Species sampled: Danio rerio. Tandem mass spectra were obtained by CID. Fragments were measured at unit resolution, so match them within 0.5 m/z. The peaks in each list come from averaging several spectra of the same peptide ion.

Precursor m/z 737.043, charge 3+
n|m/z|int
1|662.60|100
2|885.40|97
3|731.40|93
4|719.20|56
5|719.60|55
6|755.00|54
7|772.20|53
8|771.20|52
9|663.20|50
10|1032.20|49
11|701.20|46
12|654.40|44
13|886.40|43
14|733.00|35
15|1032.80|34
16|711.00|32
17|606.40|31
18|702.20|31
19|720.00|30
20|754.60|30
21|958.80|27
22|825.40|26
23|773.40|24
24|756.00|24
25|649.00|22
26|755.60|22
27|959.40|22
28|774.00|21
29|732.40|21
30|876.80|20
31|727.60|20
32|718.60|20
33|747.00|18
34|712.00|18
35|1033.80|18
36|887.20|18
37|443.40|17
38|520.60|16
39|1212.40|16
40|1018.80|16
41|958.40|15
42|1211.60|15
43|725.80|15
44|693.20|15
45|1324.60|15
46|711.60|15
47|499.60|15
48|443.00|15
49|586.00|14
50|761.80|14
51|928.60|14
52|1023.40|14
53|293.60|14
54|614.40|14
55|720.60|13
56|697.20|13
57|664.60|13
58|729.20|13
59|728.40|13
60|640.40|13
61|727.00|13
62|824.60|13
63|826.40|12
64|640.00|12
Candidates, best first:
1. LGLLNADGASGANGIIADEYFK - highly likely, 90%
Modifications: none
Monoisotopic mass: 2208.1063 Da
Order not fixed by the main ion series: L1-D7, G8-A9, S10-A12, N13-G14
What each peak is: 662.60 = b15++; 885.40 = y7; 731.40 = prec-H2O+++; 719.20 = b16++; 755.00 = b17++; 772.20 = y6; 1032.20 = b21++; 701.20 = y5; 886.40 = y7 iso1; 606.40 = b14++; 958.80 = b20++; 825.40 = b9; 876.80 = b19++; 443.40 = y7++; 520.60 = b12++; 1211.60 = b14; 693.20 = y13++; 1324.60 = b15; 293.60 = y4++; 697.20 = b7; 640.40 = y12-H2O++; 826.40 = b9 iso1